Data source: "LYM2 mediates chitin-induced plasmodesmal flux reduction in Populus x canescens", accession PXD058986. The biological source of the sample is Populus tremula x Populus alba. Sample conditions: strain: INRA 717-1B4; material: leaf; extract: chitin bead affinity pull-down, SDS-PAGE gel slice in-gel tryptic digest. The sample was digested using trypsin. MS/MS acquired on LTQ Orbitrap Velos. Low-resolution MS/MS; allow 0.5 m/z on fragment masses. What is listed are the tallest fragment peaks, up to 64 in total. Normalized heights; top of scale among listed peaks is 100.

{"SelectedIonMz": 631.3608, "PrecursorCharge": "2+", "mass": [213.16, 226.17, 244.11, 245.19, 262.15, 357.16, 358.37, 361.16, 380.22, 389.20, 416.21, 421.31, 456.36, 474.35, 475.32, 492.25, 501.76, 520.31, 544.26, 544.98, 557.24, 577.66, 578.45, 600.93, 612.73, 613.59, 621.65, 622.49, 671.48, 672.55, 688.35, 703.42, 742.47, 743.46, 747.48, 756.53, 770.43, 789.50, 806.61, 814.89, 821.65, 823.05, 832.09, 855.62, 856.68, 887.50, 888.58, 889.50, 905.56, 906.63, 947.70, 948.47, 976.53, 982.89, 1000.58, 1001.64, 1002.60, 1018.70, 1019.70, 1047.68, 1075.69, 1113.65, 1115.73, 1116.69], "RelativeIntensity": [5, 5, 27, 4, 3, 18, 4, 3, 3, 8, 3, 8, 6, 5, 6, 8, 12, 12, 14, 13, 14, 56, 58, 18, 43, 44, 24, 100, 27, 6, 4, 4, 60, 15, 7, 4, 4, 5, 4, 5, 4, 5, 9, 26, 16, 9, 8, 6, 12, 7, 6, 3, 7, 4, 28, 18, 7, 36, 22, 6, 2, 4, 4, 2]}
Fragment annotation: [(357.16, "y3"), (456.36, "y4"), (557.24, "y5"), (671.48, "y6"), (742.47, "y7"), (855.62, "y8"), (1018.70, "y9"), (520.31, "b5"), (806.61, "b8"), (905.56, "b9"), (1115.73, "b11"), (389.20, "b4-H2O"), (688.35, "b7-NH3"), (789.50, "b8-NH3"), (887.50, "b9-H2O"), (492.25, "a5"), (244.11, "b3 or y2"), (1000.58, "b10-H2O or y9-H2O"), (622.49, "parent-H2O^2+"), (672.55, "y6 isotope"), (743.46, "y7 isotope"), (856.68, "y8 isotope"), (906.63, "b9 isotope"), (1019.70, "y9 isotope"), (1116.69, "b11 isotope")]
Proposed peptide: VGSYLANTVLPK (near certain, 99%)
Formula: C58H96N14O17 | Calculated mass: 1260.7078 Da | Bond coverage: 8 of 11 | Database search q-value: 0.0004 | Observed mass: 1260.707 Da | Order not fixed by the main ion series: V1-S3, L10-P11